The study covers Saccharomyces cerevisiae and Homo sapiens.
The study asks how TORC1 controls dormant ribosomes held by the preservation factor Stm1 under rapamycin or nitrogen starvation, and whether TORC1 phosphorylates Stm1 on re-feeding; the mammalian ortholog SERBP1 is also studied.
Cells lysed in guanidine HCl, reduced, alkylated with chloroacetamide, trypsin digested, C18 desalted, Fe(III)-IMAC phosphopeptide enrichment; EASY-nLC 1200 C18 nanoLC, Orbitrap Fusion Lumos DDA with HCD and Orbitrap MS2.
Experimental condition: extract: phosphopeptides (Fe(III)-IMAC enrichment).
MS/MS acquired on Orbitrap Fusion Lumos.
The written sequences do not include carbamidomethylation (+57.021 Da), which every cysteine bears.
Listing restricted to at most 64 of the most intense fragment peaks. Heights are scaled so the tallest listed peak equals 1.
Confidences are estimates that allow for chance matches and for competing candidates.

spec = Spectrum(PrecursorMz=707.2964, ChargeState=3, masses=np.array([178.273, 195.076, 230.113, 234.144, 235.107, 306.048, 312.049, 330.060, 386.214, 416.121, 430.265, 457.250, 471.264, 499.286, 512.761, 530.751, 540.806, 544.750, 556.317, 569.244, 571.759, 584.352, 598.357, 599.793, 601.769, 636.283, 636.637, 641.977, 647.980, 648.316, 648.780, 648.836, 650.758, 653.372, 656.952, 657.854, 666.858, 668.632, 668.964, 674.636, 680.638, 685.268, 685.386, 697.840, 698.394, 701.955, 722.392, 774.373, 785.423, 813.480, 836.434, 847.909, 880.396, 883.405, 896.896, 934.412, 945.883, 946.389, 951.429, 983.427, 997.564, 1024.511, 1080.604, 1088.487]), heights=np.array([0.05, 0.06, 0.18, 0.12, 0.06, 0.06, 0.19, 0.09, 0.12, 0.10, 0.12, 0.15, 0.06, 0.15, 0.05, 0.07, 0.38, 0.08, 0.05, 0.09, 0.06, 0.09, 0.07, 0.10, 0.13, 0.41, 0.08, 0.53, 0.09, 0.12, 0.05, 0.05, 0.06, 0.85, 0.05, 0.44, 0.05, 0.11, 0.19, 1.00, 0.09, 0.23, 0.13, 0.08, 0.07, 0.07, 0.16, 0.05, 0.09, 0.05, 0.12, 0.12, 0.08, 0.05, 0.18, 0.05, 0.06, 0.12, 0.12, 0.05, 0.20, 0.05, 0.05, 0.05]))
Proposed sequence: TQFYRDS(ph)AHNS(ph)PVAPNR, 98%
Modifications: phosphorylation on S7 and phosphorylation on S11 | Elemental formula: C84H128N28O33P2 | Calculated monoisotopic mass: 2118.8674 Da | Error: -0.0 ppm | Matched intensity: 42% | Bonds covered: 8 of 16 | Neutral mass: 2118.867 Da
Peak assignments:
- parent-H3PO4^3+, 674.636
- y6, 653.372
- b11-H3PO4^2+, 685.268
- y15-H3PO4^2+, 896.896
- b2, 230.113
- y7-H3PO4, 722.392
- y4, 457.250
- b10-H3PO4^2+, 601.769
- y3, 386.214
- b8-H3PO4, 951.429
- y15^2+ isotope, 946.389
- y8-H3PO4, 836.434
- b9-H3PO4^2+, 544.750
- b7-H3PO4, 880.396
- y10^2+, 571.759
- y15^2+, 945.883
- b10^2+, 650.758
- b9-H3PO4, 1088.487
- y5, 556.317
- y8, 934.412